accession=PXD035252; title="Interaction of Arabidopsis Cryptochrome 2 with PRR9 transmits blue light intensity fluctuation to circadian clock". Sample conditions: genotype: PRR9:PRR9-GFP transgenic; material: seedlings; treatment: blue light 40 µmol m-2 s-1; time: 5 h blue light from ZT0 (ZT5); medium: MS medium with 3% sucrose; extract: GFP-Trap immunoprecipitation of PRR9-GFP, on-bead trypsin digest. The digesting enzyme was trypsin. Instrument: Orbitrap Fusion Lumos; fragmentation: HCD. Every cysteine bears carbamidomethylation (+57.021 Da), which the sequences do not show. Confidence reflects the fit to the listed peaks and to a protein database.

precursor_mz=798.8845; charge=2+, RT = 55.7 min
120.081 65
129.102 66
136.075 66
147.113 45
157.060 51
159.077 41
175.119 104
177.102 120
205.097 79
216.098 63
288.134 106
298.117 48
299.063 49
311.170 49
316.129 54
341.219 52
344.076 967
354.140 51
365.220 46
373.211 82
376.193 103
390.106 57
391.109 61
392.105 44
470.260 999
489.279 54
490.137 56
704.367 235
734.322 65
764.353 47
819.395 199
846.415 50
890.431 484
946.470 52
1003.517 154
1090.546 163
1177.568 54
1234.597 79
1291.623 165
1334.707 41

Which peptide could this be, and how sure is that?
GFTGGSSIADSQLSGGR (0.99)

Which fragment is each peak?
120.081 → imm. F
159.077 → int. TG
175.119 → y1
177.102 → a2
205.097 → b2
216.098 → int. SQ
288.134 → b3-H2O
376.193 → y4
489.279 → y5
704.367 → y7
819.395 → y8
890.431 → y9
1003.517 → y10
1090.546 → y11
1177.568 → y12
1234.597 → y13
1291.623 → y14

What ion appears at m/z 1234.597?
That peak, m/z 1234.597, is y13: the last 13 residues (GSSIADSQLSGGR), charge 1+.